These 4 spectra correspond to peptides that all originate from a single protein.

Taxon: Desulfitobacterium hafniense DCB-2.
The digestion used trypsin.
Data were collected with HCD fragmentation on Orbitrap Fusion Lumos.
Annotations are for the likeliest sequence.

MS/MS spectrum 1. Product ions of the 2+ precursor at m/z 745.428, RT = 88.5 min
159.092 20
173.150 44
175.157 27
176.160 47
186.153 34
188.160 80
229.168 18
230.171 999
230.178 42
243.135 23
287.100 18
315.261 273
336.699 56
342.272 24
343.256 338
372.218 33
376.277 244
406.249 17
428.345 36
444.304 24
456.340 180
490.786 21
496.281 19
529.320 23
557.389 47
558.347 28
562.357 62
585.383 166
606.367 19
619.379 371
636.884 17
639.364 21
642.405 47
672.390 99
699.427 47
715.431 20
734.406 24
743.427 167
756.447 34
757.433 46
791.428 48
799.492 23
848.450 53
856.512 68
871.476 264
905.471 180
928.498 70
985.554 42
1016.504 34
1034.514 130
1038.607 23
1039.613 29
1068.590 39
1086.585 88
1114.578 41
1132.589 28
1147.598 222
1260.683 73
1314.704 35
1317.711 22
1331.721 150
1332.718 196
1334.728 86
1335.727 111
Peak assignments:
ion	m/z
y(1)	376.277
y(2)	562.357
y(3)	619.379
y(4)	734.406
y(5)	791.428
y(6)	848.450
y(7)	905.471
y(8)	1034.514
y(9)	1147.598
b(1)	343.256
b(2)	456.340
b(3)	585.383
b(4)	642.405
b(5)	699.427
b(6)	756.447
b(7)	871.476
b(8)	928.498
b(9)	1114.578
y(8)-H2O	1016.504
a(1)	315.261
a(2)	428.345
a(3)	557.389
a(9)	1086.585
LE internal	243.135
GGGD internal	287.100
immonium W	159.092
whole tag	230.171
Rank 1: [TMT6plex]-ILEGGGDGWK[TMT6plex] - 0.99

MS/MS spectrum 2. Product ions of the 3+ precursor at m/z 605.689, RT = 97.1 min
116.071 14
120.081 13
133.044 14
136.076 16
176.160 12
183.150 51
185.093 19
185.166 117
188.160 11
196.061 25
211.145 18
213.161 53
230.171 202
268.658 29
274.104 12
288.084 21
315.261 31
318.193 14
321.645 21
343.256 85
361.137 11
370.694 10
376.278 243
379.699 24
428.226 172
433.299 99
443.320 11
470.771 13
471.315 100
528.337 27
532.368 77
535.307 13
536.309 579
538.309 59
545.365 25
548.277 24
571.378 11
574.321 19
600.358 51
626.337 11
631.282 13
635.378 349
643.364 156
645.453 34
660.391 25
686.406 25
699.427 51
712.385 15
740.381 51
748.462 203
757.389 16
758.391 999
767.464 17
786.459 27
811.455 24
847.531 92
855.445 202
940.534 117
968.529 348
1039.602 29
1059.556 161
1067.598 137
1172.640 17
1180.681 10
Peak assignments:
ion	m/z
y(1)	376.278
y(2)	536.309
y(2)(2+)	268.658
y(3)	635.378
y(3)(2+)	318.193
y(4)	748.462
y(5)	847.531
b(1)	343.256
b(2)	471.315
b(3)	528.337
b(4)	643.364
b(5)	758.391
b(6)	855.445
b(7)	968.529
b(8)	1067.598
b(9)	1180.681
b(4)-NH3	626.337
b(5)-H2O	740.381
a(1)	315.261
a(2)	443.320
a(7)	940.534
a(8)	1039.602
PI-CO internal	183.150
IV-CO internal	185.166
PI internal	211.145
IV internal	213.161
GDD internal	288.084
immonium C(cam)	133.044
whole tag	230.171
Rank 1: [TMT6plex]-LQGDDPIVIVC[Carbamidomethyl]K[TMT6plex] - 0.99

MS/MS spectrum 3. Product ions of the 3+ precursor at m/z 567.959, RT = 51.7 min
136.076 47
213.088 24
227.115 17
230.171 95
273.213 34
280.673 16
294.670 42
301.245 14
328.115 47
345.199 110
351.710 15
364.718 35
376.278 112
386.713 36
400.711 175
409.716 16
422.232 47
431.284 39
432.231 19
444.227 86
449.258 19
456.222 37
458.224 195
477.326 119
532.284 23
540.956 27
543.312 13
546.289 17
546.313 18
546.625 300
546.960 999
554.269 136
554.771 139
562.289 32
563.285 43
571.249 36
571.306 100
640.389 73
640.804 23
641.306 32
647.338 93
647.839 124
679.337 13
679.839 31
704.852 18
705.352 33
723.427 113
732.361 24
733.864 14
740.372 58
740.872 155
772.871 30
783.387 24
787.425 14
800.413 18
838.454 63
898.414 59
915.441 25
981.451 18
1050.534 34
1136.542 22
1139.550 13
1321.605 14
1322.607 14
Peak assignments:
ion	m/z
y(1)	376.278
y(2)	477.326
y(3)	640.389
y(4)	787.425
y(9)(2+)	679.337
b(1)	345.199
b(2)	432.231
b(3)(2+)	294.670
b(5)	800.413
b(5)(2+)	400.711
b(6)	915.441
b(6)(2+)	458.224
y(4)-CH4SO	723.427
y(5)-CH4SO	838.454
y(7)-CH4SO	1050.534
y(9)-CH4SO(2+)	647.338
b(3)-NH3	571.306
b(5)-NH3	783.387
b(6)-NH3	898.414
precursor-CH4SO(3+)	546.625
PDD internal	328.115
SRPD internal	456.222
immonium Y	136.076
whole tag	230.171
y(9)-CH4SO(2+) 13C	647.839
Rank 1: [TMT6plex]-DSRPDDM[Oxidation]YTK[TMT6plex] - 0.99

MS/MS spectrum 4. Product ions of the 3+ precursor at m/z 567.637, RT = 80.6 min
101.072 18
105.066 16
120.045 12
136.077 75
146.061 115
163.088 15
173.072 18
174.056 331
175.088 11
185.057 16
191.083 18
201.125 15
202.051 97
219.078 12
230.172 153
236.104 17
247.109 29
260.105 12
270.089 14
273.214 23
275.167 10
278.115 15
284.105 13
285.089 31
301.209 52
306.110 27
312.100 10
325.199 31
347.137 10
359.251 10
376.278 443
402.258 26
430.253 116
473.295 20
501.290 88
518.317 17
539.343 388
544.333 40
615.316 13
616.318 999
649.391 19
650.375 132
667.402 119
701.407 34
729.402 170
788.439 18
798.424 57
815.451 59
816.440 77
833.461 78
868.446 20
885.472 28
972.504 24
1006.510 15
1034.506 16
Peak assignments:
ion	m/z
y(1)	376.278
y(2)	539.343
y(3)	667.402
y(4)	885.472
y(5)	972.504
b(1)	301.209
b(2)	430.253
b(3)	501.290
b(4)	616.318
b(5)	729.402
b(6)	816.440
b(7)	1034.506
y(1)-NH3	359.251
y(3)-H2O	649.391
y(3)-NH3	650.375
y(4)-NH3	868.446
b(6)-H2O	798.424
a(1)	273.214
a(2)	402.258
a(3)	473.295
a(5)	701.407
a(6)	788.439
a(7)	1006.510
IS internal	201.125
SW[Dioxidation]-CO internal	278.115
SW[Dioxidation] internal	306.110
W[Dioxidation]Q internal	347.137
immonium Q	101.072
immonium Y	136.077
whole tag	230.172
Rank 1: [TMT6plex]-AEADISW[Dioxidation]QYK[TMT6plex] - 0.90

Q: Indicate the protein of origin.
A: Rhodanese domain protein (Dhaf_3866, B8FS94).

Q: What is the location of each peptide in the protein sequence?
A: AEADISWQYK (39-48), DSRPDDMYTK (67-76), LQGDDPIVIVCK (106-117), ILEGGGDGWK (142-151).

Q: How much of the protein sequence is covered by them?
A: 42 of 166 residues, which is 25%.